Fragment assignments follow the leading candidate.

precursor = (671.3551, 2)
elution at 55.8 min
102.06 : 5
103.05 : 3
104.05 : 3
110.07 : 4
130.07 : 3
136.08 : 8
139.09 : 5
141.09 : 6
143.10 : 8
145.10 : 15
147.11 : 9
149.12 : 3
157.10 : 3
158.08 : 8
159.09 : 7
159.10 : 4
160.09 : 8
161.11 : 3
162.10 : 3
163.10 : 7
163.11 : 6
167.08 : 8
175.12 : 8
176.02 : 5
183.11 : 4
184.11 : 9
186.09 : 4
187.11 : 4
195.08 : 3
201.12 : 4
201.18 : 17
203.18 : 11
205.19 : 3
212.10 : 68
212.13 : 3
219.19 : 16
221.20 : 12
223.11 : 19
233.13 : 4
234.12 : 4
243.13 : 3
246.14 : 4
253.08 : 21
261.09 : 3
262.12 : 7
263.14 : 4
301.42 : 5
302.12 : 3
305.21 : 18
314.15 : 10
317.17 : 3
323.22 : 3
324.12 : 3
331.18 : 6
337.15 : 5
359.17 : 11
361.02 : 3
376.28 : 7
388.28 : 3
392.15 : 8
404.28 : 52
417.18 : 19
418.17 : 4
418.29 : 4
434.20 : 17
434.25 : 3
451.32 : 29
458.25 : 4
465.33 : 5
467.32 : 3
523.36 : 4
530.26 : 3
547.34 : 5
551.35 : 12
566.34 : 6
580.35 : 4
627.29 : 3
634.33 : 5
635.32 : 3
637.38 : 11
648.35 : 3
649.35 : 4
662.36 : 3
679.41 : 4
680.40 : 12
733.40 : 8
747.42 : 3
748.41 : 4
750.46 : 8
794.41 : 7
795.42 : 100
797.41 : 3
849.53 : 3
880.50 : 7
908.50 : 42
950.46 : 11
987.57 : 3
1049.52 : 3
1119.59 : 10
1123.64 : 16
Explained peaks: y2 +FG 223.11, y3 +N 337.15, y4 +P 434.20, b1 +[iTRAQ8plex]-V 404.28, b2 +F 551.35, b3 +E 680.40, b4 +D 795.42, b5 +L 908.50, b7 +PN 1119.59, y4-17 417.18, y5-17 530.26, a1 376.28, a2 523.36, a5 880.50, internal PNF 359.17, internal FED 392.15, immonium E 102.06, tag ion 305.21
Suggested sequence: [iTRAQ8plex]-VFEDLPNFG [99%]
PTMs: an iTRAQ 8-plex tag on the N-terminus
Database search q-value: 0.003
Observed mass: 1340.696 Da
Order not shown by the fragments: F8-G9

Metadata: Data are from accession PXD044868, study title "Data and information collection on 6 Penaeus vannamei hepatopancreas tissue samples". The sample was sourced from Penaeus vannamei. Proteins were digested with trypsin. Data were collected on Q Exactive HF.